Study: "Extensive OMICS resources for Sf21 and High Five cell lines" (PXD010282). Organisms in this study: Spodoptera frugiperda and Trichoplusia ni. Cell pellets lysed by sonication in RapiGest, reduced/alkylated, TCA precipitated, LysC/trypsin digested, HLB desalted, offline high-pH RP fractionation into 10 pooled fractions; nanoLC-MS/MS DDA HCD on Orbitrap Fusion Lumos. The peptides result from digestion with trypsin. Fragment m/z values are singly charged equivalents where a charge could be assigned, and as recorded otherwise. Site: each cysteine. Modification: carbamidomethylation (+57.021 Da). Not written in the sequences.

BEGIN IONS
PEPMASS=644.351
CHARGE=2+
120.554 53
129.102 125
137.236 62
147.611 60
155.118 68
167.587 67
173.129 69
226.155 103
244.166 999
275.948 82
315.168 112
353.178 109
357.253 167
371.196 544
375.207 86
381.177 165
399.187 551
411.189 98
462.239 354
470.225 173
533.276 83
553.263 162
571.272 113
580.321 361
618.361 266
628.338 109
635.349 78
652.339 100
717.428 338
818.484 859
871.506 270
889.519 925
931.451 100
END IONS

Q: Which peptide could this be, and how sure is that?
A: (pyro)-QSSLATVNFLPK (0.99)

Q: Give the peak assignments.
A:
129.102 y1-H2O
226.155 y2-H2O
244.166 y2
315.168 int TVN
357.253 y3
371.196 a4
381.177 b4-H2O
399.187 b4
470.225 b5
553.263 b6-H2O
571.272 b6
580.321 y11-NH3++
618.361 y5
635.349 precursor-H2O++
717.428 y6
818.484 y7
871.506 y8-H2O
889.519 y8
931.451 b9

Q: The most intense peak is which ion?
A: m/z 244.166 is identified as y2, representing the last 2 residues (PK), charge 1+.

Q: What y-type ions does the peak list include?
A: y2, y3, y5, y6, y7 and y8.

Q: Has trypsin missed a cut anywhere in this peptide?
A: No missed cleavages.